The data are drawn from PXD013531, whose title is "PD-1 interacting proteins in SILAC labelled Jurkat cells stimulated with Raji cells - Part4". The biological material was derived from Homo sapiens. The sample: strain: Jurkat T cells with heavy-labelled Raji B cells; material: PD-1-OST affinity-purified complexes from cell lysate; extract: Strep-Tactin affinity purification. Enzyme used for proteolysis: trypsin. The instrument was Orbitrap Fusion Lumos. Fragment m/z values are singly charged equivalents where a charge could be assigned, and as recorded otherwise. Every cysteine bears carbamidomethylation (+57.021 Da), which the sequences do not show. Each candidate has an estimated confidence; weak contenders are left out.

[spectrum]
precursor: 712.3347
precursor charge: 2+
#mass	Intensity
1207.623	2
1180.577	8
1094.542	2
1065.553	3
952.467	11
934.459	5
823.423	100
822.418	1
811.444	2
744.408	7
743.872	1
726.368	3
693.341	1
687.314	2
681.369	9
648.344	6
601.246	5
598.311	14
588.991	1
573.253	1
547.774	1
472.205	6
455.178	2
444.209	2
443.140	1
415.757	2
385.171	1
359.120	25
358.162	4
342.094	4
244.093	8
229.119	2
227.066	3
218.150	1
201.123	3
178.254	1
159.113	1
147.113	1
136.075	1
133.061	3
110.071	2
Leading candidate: DQDLEPGAPSMGAK[+8.0142]
Estimated confidence: 90%
Modified residues: a heavy SILAC label on K14
Molecular formula: C52[13C]6H94N14[15N]2O23S
Matched intensity: 81%
Bonds covered: 6 of 13
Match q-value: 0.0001
Protein match: Bifunctional glutamate/proline--tRNA ligase (EPRS1, P07814)
Residues: 1464-1477
Measured neutral mass: 1422.655 Da
Annotation:
598.311 → y6
726.368 → y8
823.423 → y9
952.467 → y10
1065.553 → y11
1180.577 → y12
244.093 → b2
359.120 → b3
472.205 → b4
601.246 → b5
934.459 → y10-H2O
227.066 → b2-NH3
342.094 → b3-NH3
455.178 → b4-NH3
444.209 → a4
573.253 → a5
201.123 → int(DL-CO)
229.119 → int(DL)
358.162 → int(DLE)